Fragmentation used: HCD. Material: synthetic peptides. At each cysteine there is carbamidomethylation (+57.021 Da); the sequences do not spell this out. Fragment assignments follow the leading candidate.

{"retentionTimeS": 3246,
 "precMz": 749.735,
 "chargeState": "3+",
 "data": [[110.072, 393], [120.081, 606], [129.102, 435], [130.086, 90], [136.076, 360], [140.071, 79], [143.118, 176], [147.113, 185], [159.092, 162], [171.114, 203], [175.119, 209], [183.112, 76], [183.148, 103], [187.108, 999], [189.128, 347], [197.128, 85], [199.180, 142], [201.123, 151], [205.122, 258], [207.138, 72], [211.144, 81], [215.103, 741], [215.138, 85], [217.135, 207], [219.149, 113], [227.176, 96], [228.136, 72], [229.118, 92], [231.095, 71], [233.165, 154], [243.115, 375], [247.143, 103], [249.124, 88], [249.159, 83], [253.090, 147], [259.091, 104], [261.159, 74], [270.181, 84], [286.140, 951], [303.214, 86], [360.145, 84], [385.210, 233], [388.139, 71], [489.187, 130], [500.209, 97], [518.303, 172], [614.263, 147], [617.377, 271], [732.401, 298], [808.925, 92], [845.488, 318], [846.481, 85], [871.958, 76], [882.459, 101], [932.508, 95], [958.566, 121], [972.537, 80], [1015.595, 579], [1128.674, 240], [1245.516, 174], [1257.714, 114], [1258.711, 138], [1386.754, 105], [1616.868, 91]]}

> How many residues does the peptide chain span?
The peptide is 20 residues long.

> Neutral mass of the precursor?
Applying (m/z − 1.00728) × 3 yields 2246.183 Da.

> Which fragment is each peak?
a2+ (187.108) | b3+ (286.140) | b2+ (215.103) | imm(F) (120.081) | y9+ (1015.595) | y1-H2O+ (129.102) | y7+ (845.488) | b7+ (732.401) | y5+ (617.377) | y10+ (1128.674) | b4+ (385.210) | int(VA) (171.114) | y1+ (147.113) | int(VA-CO) (143.118) | y4+ (518.303) | int(LD-CO) (201.123) | int(LL-CO) (199.180) | y11+ M+1 (1258.711) | y8+ (958.566) | y11+ (1257.714) | int(VF-CO) (219.149) | y12+ (1386.754) | int(EE) (259.091) | int(VF) (247.143) | y15++ (882.459) | int(LL) (227.176) | y14++ (808.925) | int(LD) (229.118) | y14+ (1616.868) | y1-NH3+ (130.086) | int(FT) (249.124) | y2+ (303.214) | int(VAV) (270.181) | y17-H2O++ (972.537) | int(EEE) (388.139)

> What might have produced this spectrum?
DVAVVFTEEELGLLDVSQRK
Estimated probability: 99%
Next best: -

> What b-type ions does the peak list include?
b2, b3, b4 and b7.